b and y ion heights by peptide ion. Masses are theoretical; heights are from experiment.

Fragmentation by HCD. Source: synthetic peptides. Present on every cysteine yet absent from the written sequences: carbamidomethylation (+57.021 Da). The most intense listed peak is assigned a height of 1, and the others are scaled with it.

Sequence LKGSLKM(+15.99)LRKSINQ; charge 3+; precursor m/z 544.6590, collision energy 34
147.08:0.340 = y1
242.19:0.130 = b2
261.12:0.120 = y2
299.21:0.010 = b3
374.20:0.020 = y3
386.24:0.040 = b4
503.28:0.010 = y8++
567.33:0.060 = y9++
623.87:0.070 = y10++
629.89:0.060 = b11++
667.38:0.070 = y11++
686.43:0.040 = b12++
695.90:1.000 = y12++
743.45:0.120 = b13++
745.43:0.040 = y6
759.94:0.160 = y13++
858.52:0.040 = y7
1005.55:0.040 = y8
1133.65:0.020 = y9

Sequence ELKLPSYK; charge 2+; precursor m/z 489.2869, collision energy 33
147.11:0.250 = y1
243.13:0.030 = b2
310.18:0.210 = y2
368.22:0.120 = y6++
371.23:0.020 = b3
397.21:0.130 = y3
424.77:0.080 = y7++
484.31:0.080 = b4
494.26:1.000 = y4
607.34:0.380 = y5
668.40:0.020 = b6
735.44:0.250 = y6
831.46:0.010 = b7
848.52:0.020 = y7

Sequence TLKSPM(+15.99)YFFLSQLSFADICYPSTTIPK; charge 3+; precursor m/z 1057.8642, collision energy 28
147.11:0.133 = y1
215.14:0.133 = b2
244.17:1.000 = y2
343.23:0.067 = b3
357.25:0.100 = y3
430.27:0.133 = b4
458.30:0.067 = y4
559.34:0.100 = y5
566.28:0.167 = b9++
622.82:0.100 = b10++
646.38:0.067 = y6
666.34:0.100 = b11++
674.35:0.133 = b6
730.37:0.100 = b12++
743.43:1.000 = y7
756.87:0.067 = y13++
830.43:0.067 = b14++
837.42:0.133 = b7
906.49:0.567 = y8
984.49:0.167 = b8
996.99:0.067 = b17++
1066.52:0.933 = y9
1131.55:0.200 = b9
1133.55:0.100 = b19++
1179.61:0.267 = y10
1244.64:0.200 = b10
1249.62:0.033 = y21++
1294.63:0.567 = y11
1323.14:0.033 = y22++
1331.67:0.067 = b11
1365.67:0.367 = y12
1459.73:0.100 = b12
1512.74:0.167 = y13
1599.77:0.267 = y14
1712.86:0.067 = y15

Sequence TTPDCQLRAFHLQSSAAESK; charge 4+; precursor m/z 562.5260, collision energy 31
147.11:0.276 = y1
203.10:0.322 = b2
234.14:0.345 = y2
363.19:0.034 = y3
404.20:0.011 = y8++
434.22:0.023 = y4
529.27:0.034 = y10++
592.29:0.046 = y6
611.64:0.103 = y16+++
638.32:0.023 = y12++
649.98:0.115 = y17+++
679.33:0.218 = y7
682.33:1.000 = y18+++
716.02:0.023 = y19+++
720.86:0.023 = b12++
772.91:0.023 = y14++
807.38:0.184 = y8
907.44:0.126 = b16++
916.96:0.046 = y16++
920.47:0.080 = y9
974.47:0.046 = y17++
1057.53:0.011 = y10

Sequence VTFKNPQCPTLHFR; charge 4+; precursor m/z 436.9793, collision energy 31
175.12:0.240 = y1
201.12:0.200 = b2
225.13:0.010 = y5+++
230.13:0.100 = y3++
286.67:0.030 = y4++
322.19:0.180 = y2
337.19:0.020 = y5++
385.72:0.280 = y6++
385.86:0.080 = y9+++
459.25:0.390 = y3
465.73:0.150 = y7++
466.58:0.120 = y11+++
515.60:0.070 = y12+++
529.76:0.040 = y8++
549.28:0.040 = y13+++
572.33:0.270 = y4
578.29:0.670 = y9++
590.33:0.070 = b5
635.31:0.220 = y10++
673.38:0.200 = y5
699.36:0.210 = y11++
770.43:1.000 = y6
772.89:0.020 = y12++
930.46:0.390 = y7
1058.52:0.050 = y8
1155.57:0.090 = y9
1269.62:0.010 = y10

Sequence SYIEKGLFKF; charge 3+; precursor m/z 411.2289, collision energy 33
166.09:1.000 = y1
251.10:0.461 = b2
294.18:0.923 = y2
370.23:0.308 = y6++
434.75:0.154 = y7++
441.25:0.308 = y3
491.29:0.231 = y8++
611.36:0.615 = y5
739.45:0.846 = y6
868.49:0.692 = y7

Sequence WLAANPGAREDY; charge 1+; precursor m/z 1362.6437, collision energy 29
300.17:0.020 = b2
371.21:0.030 = b3
556.29:0.030 = b5
582.25:0.040 = y4
653.29:0.030 = y5
781.40:0.020 = b8
807.36:0.250 = y7
921.41:0.040 = y8
937.50:0.090 = b9
992.44:0.030 = y9
1063.48:0.050 = y10
1066.54:0.080 = b10
1176.56:0.010 = y11
1181.57:1.000 = b11

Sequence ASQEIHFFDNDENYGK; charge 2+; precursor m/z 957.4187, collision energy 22
147.11:0.050 = y1
204.13:0.420 = y2
287.14:0.050 = b3
367.20:0.250 = y3
416.18:0.580 = b4
481.24:0.230 = y4
529.26:0.350 = b5
610.28:0.360 = y5
666.32:0.670 = b6
693.29:0.360 = y11++
749.83:0.160 = y12++
774.32:0.050 = b13++
813.39:0.580 = b7
839.35:0.520 = y7
855.86:0.120 = b14++
878.38:0.180 = y14++
921.90:0.120 = y15++
954.38:0.340 = y8
960.46:0.260 = b8
1075.48:0.420 = b9
1101.45:0.680 = y9
1189.53:0.050 = b10
1248.52:0.680 = y10
1304.55:0.240 = b11
1385.58:1.000 = y11
1433.60:0.170 = b12
1498.66:0.130 = y12
1547.64:0.150 = b13
1710.70:0.170 = b14

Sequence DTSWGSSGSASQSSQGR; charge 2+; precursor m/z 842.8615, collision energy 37
175.12:0.240 = y1
217.08:0.120 = b2
232.14:0.210 = y2
304.11:0.040 = b3
360.20:0.100 = y3
447.23:0.270 = y4
534.26:0.420 = y5
662.32:0.200 = y6
749.35:0.530 = y7
820.39:0.370 = y8
907.42:0.310 = y9
964.44:0.620 = y10
1051.48:0.600 = y11
1138.51:0.440 = y12
1195.53:1.000 = y13
1381.61:0.050 = y14

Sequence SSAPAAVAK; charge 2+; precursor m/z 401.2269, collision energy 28
147.11:0.110 = y1
175.07:0.200 = b2
218.15:0.080 = y2
246.11:0.020 = b3
278.68:0.650 = y6++
314.19:0.100 = y7++
317.22:0.080 = y3
388.26:0.100 = y4
459.29:0.160 = y5
556.35:1.000 = y6
627.38:0.370 = y7
714.41:0.070 = y8

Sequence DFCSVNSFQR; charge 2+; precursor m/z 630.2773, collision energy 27
175.12:0.110 = y1
263.10:0.260 = b2
303.18:0.080 = y2
423.13:0.230 = b3
450.25:0.110 = y3
499.23:0.350 = y8++
510.17:0.040 = b4
537.28:0.220 = y4
572.76:0.020 = y9++
609.23:0.020 = b5
651.32:0.810 = y5
750.39:0.400 = y6
837.42:1.000 = y7
997.45:0.630 = y8

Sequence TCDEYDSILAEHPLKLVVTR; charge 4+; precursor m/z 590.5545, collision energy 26
175.12:0.020 = y1
262.09:0.100 = b2
375.24:0.060 = y3
377.11:0.030 = b3
421.59:0.020 = y11+++
459.29:0.130 = y12+++
463.31:0.050 = y8++
474.30:0.040 = y4
496.98:0.010 = y13+++
506.16:0.060 = b4
525.99:0.020 = y14+++
531.84:0.080 = y9++
564.33:0.030 = y15+++
587.39:0.040 = y5
596.36:0.100 = y10++
618.69:0.020 = y16+++
631.88:0.580 = y11++
669.22:0.040 = b5
688.42:1.000 = y12++
700.04:0.060 = y18+++
744.97:0.100 = y13++
753.39:0.020 = y19+++
784.25:0.060 = b6
788.48:0.090 = y14++
846.00:0.080 = y15++
871.28:0.130 = b7
925.62:0.090 = y8
927.53:0.050 = y16++
984.36:0.040 = b8

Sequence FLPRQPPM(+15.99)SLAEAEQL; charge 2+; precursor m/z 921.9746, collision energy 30
132.10:0.144 = y1
260.16:0.876 = y2
261.16:0.505 = b2
389.20:0.186 = y3
460.24:0.124 = y4
492.26:0.031 = b8++
514.31:0.464 = b4
535.78:0.186 = b9++
589.28:0.113 = y5
592.32:0.175 = b10++
627.84:0.330 = b11++
642.37:1.000 = b5
692.36:0.361 = b12++
727.88:0.351 = b13++
739.42:0.186 = b6
791.90:0.381 = y14++
792.40:0.701 = b14++
836.48:0.062 = b7
856.43:0.093 = b15++
983.51:0.144 = b8
1070.55:0.186 = b9
1183.63:0.402 = b10
1201.58:0.289 = y11
1254.67:0.371 = b11
1383.71:0.423 = b12
1454.75:0.217 = b13
1582.79:0.134 = y14
1583.79:0.361 = b14

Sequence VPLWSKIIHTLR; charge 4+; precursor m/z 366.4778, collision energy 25
175.12:0.040 = y1
197.13:0.020 = b2
263.66:0.080 = y4++
288.20:0.040 = y2
320.20:0.040 = y5++
376.74:0.050 = y6++
385.23:0.040 = y9+++
389.25:0.150 = y3
422.93:0.100 = y10+++
440.79:0.110 = y7++
455.28:1.000 = y11+++
484.31:0.320 = y8++
526.31:0.230 = y4
577.35:0.890 = y9++
633.89:0.370 = y10++
639.39:0.210 = y5
752.48:0.140 = y6
880.57:0.040 = y7
967.60:0.070 = y8